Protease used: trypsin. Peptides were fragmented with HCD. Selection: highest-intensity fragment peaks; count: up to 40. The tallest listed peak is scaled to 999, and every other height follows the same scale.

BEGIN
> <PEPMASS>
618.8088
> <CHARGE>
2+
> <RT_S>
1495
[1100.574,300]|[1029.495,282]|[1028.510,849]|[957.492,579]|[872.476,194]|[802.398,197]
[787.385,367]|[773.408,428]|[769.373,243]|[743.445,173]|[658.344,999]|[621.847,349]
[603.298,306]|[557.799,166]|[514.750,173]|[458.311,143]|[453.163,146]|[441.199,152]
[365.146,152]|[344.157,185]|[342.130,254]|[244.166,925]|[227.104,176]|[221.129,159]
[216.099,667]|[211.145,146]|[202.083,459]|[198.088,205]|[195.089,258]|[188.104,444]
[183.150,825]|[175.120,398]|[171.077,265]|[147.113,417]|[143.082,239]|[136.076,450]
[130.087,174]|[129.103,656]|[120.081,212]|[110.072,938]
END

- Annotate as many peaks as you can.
  y1 +R = 175.120; y5 = 603.298; y7 +GL = 773.408; y8 +V = 872.476; b2 +SN = 202.083; b3 +Y = 365.146; imm. H = 110.072; imm. F = 120.081; imm. Y = 136.076

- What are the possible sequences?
  - SNYVGLHSFGR	99%

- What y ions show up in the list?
  y1, y5, y7 and y8.